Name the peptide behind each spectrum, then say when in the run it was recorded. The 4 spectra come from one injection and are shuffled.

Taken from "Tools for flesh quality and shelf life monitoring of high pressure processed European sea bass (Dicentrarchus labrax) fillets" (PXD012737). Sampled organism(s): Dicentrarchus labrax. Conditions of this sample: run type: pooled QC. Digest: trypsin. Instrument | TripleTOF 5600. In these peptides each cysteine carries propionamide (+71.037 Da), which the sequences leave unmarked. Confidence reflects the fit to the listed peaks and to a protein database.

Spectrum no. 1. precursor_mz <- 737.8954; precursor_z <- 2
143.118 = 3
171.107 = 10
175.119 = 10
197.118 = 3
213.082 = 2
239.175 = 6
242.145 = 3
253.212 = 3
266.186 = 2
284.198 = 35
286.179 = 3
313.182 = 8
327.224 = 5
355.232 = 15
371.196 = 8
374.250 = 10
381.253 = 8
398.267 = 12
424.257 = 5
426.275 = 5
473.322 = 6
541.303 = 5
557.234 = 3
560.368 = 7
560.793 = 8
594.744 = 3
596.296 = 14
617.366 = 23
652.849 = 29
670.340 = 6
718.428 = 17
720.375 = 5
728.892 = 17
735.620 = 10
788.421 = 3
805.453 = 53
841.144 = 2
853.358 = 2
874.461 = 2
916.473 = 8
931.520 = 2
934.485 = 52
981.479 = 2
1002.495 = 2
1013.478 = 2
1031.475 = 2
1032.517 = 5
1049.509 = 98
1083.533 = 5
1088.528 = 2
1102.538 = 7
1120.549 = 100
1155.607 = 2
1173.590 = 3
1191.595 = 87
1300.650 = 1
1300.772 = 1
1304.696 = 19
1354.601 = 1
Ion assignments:
mz,ion
175.119,y1
374.250,y3
473.322,y4
617.366,y6
718.428,y7
805.453,y8
934.485,y9
1049.509,y10
1120.549,y11
560.793,y11²⁺
1191.595,y12
596.296,y12²⁺
1304.696,y13
652.849,y13²⁺
284.198,b3
355.232,b4
426.275,b5
541.303,b6
670.340,b7
1300.650,b14
788.421,y8-NH3
916.473,y9-H2O
1102.538,y11-H2O
1173.590,y12-H2O
266.186,b3-H2O
1083.533,b12-H2O
143.118,a2
728.892,prec-H2O²⁺
Sequences that fit:
1) GILAADESTGSVAKR [99%]
Recorded at 11.3 min

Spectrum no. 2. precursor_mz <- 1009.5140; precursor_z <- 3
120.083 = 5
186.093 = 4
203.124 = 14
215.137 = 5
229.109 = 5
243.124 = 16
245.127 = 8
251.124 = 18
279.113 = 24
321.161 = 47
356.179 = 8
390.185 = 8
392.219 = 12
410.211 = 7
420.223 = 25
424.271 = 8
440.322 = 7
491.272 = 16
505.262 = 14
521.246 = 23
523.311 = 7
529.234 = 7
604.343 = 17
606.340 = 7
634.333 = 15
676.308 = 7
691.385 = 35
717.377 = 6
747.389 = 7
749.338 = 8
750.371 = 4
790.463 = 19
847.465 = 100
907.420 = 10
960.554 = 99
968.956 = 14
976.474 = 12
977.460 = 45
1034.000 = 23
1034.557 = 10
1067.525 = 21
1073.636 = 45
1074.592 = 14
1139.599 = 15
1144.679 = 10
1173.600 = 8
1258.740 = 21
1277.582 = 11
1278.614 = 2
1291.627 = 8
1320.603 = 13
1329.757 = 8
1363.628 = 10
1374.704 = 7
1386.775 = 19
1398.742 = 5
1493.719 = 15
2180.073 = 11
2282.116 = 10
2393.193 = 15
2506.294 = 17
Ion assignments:
mz,ion
321.161,y2
420.223,y3
491.272,y4
604.343,y5
691.385,y6
790.463,y7
847.465,y8
960.554,y9
1073.636,y10
1144.679,y11
1258.740,y12
1329.757,y13
1386.775,y14
1139.599,y22²⁺
2393.193,y23
2506.294,y24
1374.704,y26²⁺
279.113,b2
521.246,b4
634.333,b5
907.420,b8
1278.614,b11
1493.719,b13
977.460,b18²⁺
1034.000,b19²⁺
2180.073,b20
968.956,b18-NH3²⁺
251.124,a2
120.083,F immonium
Sequences that fit:
1) FMLELDGTENKSQFGANAILGVSLAVCK [99%]
Recorded at 44.7 min

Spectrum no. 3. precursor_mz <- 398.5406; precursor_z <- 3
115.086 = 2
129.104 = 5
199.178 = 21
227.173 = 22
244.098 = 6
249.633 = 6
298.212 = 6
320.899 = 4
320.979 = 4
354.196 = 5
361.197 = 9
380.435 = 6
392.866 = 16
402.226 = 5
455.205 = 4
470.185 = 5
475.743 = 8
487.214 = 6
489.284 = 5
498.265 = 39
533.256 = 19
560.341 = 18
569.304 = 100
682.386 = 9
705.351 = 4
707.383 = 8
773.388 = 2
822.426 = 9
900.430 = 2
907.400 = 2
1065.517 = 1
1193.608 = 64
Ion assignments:
mz,ion
361.197,y2
489.284,y3
560.341,y4
354.196,y5²⁺
822.426,y6
475.743,y8²⁺
1065.517,y9
533.256,y9²⁺
487.214,b5
470.185,b5-NH3
392.866,prec-NH3³⁺
1193.608,prec
Sequences that fit:
1) KDGADFAKWR [99%]
Recorded at 10.3 min

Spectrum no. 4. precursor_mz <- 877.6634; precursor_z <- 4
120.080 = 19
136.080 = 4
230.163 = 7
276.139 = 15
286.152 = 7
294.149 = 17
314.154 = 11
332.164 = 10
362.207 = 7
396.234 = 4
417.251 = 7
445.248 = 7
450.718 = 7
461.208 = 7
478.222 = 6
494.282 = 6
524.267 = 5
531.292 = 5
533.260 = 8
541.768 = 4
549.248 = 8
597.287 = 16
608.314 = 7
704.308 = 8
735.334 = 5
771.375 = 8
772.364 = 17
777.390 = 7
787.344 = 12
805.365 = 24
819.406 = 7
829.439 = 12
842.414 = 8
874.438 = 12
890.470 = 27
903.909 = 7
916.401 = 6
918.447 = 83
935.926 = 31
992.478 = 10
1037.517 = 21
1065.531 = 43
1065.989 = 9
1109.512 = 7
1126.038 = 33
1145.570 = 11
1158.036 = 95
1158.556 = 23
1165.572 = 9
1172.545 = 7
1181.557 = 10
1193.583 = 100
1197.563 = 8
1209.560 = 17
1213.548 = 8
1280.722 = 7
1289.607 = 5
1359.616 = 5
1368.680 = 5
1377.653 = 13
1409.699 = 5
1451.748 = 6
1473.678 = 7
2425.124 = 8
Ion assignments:
mz,ion
294.149,y2
608.314,y5
771.375,y6
842.414,y7
1209.560,y10
935.926,y17²⁺
992.478,y18²⁺
1065.989,y19²⁺
1109.512,y20²⁺
1158.036,y21²⁺
772.364,y21³⁺
478.222,b3
704.308,b5
805.365,b6
918.447,b7
1065.531,b8
533.260,b8²⁺
1193.583,b9
597.287,b9²⁺
1377.653,b11
819.406,b13²⁺
276.139,y2-H2O
1126.038,y21-CH4SO²⁺
2425.124,y22-H2O
1213.548,y22-NH3²⁺
787.344,b6-H2O
450.718,b7-H2O²⁺
524.267,b8-H2O²⁺
362.207,TLF internal
445.248,PSFI internal
120.080,F immonium
Sequences that fit:
1) FRCPETLFQPSFIGM[+15.9949]ESAGIHETAYNSIM[+15.9949]K [99%]
Recorded at 32.8 min